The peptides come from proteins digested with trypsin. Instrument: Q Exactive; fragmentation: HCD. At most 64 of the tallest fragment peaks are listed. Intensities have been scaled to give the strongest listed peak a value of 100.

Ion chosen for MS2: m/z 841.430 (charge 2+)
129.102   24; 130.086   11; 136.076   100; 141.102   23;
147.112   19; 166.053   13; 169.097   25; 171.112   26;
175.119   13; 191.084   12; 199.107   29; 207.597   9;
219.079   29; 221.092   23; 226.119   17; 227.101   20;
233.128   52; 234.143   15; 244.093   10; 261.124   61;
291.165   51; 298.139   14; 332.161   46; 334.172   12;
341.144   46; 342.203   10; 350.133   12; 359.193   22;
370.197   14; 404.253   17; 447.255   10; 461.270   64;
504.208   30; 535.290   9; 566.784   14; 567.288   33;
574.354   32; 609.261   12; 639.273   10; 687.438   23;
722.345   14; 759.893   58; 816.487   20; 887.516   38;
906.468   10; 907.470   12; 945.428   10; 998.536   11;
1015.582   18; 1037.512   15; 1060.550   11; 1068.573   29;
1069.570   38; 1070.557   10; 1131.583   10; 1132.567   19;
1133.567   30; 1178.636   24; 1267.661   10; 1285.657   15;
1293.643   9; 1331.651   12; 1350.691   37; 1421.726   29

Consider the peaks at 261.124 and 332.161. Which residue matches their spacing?
For a gap of 71.037, the match is alanine (A), with residue mass 71.037.

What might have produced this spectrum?
YPAGDYQAELLGLGSK
P(correct): 99%

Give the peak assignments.
136.076 (immonium Y), 461.270 (y5), 261.124 (b2), 759.893 (y15^2+), 233.128 (a2), 291.165 (y3), 332.161 (b3), 341.144 (internal PAGD), 887.516 (y9), 1350.691 (y13), 574.354 (y6), 504.208 (b5), 1421.726 (y14), 171.112 (internal LG), 169.097 (internal PA), 129.102 (y1-H2O), 1178.636 (y11), 687.438 (y7), 141.102 (internal PA-CO), 816.487 (y8), 147.112 (y1), 1015.582 (y10), 404.253 (y4), 226.119 (internal PAG), 234.143 (y2), 130.086 (y1-NH3), 998.536 (y10-NH3), 244.093 (internal AGD)

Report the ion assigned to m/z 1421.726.
m/z 1421.726 is identified as y14, representing the last 14 residues (AGDYQAELLGLGSK), charge 1+.